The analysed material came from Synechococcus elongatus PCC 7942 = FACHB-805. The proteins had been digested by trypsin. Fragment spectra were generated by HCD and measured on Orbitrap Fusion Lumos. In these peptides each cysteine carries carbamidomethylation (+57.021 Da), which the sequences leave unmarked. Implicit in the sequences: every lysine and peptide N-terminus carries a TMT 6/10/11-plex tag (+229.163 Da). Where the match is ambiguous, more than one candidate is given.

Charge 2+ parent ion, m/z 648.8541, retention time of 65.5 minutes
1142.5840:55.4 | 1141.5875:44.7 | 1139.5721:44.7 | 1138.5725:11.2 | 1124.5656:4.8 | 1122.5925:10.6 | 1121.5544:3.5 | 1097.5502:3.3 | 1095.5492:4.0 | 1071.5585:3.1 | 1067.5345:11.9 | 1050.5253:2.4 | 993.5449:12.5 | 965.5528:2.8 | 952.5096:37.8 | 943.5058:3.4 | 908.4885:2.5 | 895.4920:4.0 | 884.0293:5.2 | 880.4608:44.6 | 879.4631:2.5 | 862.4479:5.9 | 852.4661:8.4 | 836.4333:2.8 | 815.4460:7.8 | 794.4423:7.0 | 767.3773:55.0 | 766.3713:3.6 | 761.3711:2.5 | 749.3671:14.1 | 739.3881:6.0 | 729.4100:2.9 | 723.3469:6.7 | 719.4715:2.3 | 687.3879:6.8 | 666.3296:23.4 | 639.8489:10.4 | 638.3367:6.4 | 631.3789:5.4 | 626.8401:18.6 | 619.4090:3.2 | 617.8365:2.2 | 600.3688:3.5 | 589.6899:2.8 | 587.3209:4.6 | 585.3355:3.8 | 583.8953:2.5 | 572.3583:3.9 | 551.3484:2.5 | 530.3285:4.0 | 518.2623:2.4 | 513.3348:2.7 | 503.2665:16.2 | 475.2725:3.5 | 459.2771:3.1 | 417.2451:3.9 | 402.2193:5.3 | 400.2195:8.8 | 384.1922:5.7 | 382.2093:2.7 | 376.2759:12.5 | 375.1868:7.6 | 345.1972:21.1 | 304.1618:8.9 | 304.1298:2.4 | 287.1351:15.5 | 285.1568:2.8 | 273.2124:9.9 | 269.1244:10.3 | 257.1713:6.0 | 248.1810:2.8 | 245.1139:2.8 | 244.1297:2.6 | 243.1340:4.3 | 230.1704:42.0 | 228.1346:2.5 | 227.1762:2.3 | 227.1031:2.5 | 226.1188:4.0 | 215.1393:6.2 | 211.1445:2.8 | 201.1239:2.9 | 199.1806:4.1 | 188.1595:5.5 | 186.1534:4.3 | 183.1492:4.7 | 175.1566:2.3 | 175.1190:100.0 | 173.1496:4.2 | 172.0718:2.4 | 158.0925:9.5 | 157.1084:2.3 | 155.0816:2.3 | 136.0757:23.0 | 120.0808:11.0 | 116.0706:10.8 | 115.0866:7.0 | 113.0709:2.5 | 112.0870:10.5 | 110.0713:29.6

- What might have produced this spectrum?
  DGTYTLIER
How sure: 99%

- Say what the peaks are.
  imm R-NH3 (112.0870) | imm Y (136.0757) | y1-H2O (157.1084) | y1-NH3 (158.0925) | y1 (175.1190) | internal LI-CO (199.1806) | internal TL (215.1393) | internal LI (227.1762) | tag ion (230.1704) | internal IE (243.1340) | y2-NH3 (287.1351) | y2 (304.1618) | b1 (345.1972) | y3-NH3 (400.2195) | b2 (402.2193) | y3 (417.2451) | a3 (475.2725) | b3 (503.2665) | y4 (530.3285) | y5 (631.3789) | a4 (638.3367) | precursor-H2O++ (639.8489) | b4 (666.3296) | a5 (739.3881) | b5-H2O (749.3671) | b5 (767.3773) | y6 (794.4423) | a6 (852.4661) | b6-H2O (862.4479) | b6 (880.4608) | y7 (895.4920) | y8 (952.5096) | a7 (965.5528) | b7 (993.5449) | b8 (1122.5925)

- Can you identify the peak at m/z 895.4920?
  The identity of the m/z 895.4920 peak is y7: the last 7 residues (TYTLIER), charge 1+.